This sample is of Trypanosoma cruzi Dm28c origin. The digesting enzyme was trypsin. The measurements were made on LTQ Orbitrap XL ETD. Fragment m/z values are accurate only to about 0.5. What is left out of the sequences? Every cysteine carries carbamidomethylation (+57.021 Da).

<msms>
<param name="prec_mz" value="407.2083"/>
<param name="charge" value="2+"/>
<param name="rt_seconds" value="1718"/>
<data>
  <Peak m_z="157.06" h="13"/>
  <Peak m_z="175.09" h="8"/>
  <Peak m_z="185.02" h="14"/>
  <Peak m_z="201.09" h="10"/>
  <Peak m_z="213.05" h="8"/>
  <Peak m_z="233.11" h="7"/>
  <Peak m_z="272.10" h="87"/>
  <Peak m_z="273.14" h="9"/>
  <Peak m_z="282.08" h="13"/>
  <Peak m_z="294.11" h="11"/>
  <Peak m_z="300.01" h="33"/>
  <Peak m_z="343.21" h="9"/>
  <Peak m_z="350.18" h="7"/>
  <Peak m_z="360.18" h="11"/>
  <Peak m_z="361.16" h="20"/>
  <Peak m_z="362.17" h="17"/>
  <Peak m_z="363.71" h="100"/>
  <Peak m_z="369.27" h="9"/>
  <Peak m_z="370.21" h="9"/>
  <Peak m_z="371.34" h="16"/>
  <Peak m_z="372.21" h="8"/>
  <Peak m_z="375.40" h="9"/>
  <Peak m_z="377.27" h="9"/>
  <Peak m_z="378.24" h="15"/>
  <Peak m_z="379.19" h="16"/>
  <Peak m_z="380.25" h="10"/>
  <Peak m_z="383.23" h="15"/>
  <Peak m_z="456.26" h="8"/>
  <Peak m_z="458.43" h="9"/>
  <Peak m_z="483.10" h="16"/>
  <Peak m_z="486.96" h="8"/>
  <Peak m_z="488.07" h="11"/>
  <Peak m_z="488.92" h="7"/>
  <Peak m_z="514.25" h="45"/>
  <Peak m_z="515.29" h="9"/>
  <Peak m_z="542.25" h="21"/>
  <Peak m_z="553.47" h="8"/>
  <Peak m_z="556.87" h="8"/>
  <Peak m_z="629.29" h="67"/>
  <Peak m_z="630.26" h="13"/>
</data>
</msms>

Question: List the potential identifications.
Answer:
  SPDIEPR, very high

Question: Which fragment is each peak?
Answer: 157.06 is a2 or y1-H2O; 175.09 is y1; 185.02 is b2; 272.10 is y2 or a3; 282.08 is b3-H2O; 300.01 is b3; 363.71 is y6^2; 514.25 is y4; 515.29 is y4 13C; 542.25 is b5; 629.29 is y5; 630.26 is y5 13C

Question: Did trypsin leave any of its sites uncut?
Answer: The peptide contains none.

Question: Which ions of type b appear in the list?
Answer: b2, b3 and b5.

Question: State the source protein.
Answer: Flagellum targeting protein kharon1 (TCDM_03483, V5B3K7), residues 381 to 387.